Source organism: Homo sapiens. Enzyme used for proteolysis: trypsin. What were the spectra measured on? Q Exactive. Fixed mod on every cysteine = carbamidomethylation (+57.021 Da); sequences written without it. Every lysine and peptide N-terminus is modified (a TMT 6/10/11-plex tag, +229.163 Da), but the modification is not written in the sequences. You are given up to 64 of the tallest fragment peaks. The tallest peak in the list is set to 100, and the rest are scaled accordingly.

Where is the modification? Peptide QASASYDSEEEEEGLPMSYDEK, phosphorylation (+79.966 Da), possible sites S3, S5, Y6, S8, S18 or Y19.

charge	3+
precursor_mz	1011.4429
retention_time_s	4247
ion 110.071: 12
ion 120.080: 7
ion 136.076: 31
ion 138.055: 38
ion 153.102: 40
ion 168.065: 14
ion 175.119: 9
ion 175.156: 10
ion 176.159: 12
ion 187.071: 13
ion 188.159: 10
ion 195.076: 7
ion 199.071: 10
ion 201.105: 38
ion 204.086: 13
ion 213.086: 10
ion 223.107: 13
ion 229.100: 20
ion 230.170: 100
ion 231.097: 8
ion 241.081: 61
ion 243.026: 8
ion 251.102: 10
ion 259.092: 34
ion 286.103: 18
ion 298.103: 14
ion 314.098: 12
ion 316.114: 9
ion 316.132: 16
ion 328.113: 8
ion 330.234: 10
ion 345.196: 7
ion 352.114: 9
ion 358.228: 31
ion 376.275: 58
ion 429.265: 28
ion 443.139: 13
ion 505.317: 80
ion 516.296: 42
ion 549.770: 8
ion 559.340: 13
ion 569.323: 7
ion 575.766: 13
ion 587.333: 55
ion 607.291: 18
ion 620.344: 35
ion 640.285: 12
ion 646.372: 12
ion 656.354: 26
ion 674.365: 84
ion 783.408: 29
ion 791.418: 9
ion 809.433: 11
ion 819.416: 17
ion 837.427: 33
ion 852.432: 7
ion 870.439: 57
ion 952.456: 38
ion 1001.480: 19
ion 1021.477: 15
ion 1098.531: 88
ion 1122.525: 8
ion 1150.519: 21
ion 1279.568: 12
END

It is on S8, making the peptide QASASYDS(ph)EEEEEGLPMSYDEK. b6 at 837.427 and b7 at 952.456 will fit S8 but will not fit Y6. The evidence from b5 at 674.365, b6 at 837.427 and b7 at 952.456 fits S8 and not S5. Judged by b3 at 516.296, b4 at 587.333 and b5 at 674.365, the fit is to S8 and not to S3.

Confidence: 99%
What each peak is: 136.076: imm. Y; 187.071: int. EG; 201.105: int. PM-CO; 223.107: int. SY-CO; 229.100: int. PM; 230.170: whole tag; 231.097: int. EE-CO; 241.081: int. EE-H2O; 251.102: int. SY; 259.092: int. EE; 298.103: int. EEG-H2O; 316.114: int. EEG; 316.132: int. PMS; 330.234: a1; 358.228: b1; 376.275: y1; 429.265: b2; 505.317: y2; 516.296: b3; 549.770: y7^2; 559.340: a4; 569.323: b4-H2O; 587.333: b4; 620.344: y3; 646.372: a5; 656.354: b5-H2O; 674.365: b5; 783.408: y4; 809.433: a6; 819.416: b6-H2O; 837.427: b6; 852.432: y5-H2O; 870.439: y5; 952.456: b7; 1001.480: y6; 1021.477: b8-H3PO4; 1098.531: y7; 1150.519: b9-H3PO4; 1279.568: b10-H3PO4